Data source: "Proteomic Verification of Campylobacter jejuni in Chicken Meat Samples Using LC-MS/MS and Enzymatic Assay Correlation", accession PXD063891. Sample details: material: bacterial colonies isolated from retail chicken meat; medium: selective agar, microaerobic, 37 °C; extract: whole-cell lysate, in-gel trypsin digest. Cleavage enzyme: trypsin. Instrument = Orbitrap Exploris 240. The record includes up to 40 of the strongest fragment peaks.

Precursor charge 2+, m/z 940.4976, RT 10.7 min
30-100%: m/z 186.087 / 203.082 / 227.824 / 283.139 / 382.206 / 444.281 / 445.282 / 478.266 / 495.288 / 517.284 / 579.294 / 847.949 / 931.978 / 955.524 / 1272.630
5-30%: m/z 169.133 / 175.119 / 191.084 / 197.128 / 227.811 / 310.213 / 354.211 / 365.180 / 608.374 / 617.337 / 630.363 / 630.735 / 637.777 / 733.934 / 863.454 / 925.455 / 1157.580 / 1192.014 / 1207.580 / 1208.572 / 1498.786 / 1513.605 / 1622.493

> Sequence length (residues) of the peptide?
Number of residues: 17.

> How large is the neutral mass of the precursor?
The m/z less the proton mass (1.00728), all multiplied by 2, is 1878.981 Da.

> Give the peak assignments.
- internal PV-CO, 169.133
- y1, 175.119
- b2, 186.087
- internal PV, 197.128
- b3, 283.139
- internal PVL, 310.213
- a4, 354.211
- b4-NH3, 365.180
- b4, 382.206
- y8(2+), 478.266
- b5, 495.288
- y4, 517.284
- y10(2+), 579.294
- b6, 608.374
- y15(2+), 847.949
- b9, 925.455
- prec-NH3(2+), 931.978
- y8, 955.524
- y10, 1157.580
- y11, 1272.630
- y13, 1498.786

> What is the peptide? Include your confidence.
ANPVLIDSDLPIDERGR
How sure: 0.99

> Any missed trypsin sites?
Cleavage did not occur after R15; the total is 1.

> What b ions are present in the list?
b2, b3, b4, b5, b6 and b9.

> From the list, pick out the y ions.
y1, y4, y8, y10, y11, y13 and y15.

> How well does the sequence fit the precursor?
Using the theoretical m/z of 940.4972, one obtains an error of +0.4 ppm.